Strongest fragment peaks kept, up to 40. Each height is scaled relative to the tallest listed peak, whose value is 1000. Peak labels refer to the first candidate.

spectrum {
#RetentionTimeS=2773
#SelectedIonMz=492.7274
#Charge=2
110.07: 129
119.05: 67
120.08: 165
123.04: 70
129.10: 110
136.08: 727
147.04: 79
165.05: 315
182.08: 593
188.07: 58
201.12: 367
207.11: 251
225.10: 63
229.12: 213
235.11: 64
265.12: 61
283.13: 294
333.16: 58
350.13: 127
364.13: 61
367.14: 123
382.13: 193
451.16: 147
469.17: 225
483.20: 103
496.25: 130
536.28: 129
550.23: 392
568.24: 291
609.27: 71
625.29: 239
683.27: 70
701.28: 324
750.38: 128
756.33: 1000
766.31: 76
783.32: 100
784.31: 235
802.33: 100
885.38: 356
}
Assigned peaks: 496.25 y4+ | 625.29 y5+ | 756.33 y6+ | 885.38 y7+ | 229.12 b2+ | 201.12 a2+ | 120.08 Imm-F
Ranking:
1) VEMESSRF	99%
PTMs: none; Theoretical neutral mass: 983.4382 Da; Precursor error: +2.0 ppm; Matched intensity: 30%; Bond coverage: 4 of 7; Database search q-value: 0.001; Protein match: Protein IWS1 homolog (IWS1, Q96ST2); Protein's organism: Homo sapiens; Precursor neutral mass: 983.440 Da

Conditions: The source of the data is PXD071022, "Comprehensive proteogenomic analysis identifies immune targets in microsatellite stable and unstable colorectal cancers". Species sampled: Homo sapiens. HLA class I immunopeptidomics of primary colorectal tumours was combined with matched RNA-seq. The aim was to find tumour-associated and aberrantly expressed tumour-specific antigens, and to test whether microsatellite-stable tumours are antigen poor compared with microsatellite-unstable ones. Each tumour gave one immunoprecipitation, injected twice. Sample details: material: primary tumor tissue (large intestine); clinical group: colorectal adenocarcinoma; extract: HLA class I peptides (W6/32 immunoprecipitation). Take into account that no protease digestion was applied to these peptides. Acquisition was done on Orbitrap Ascend.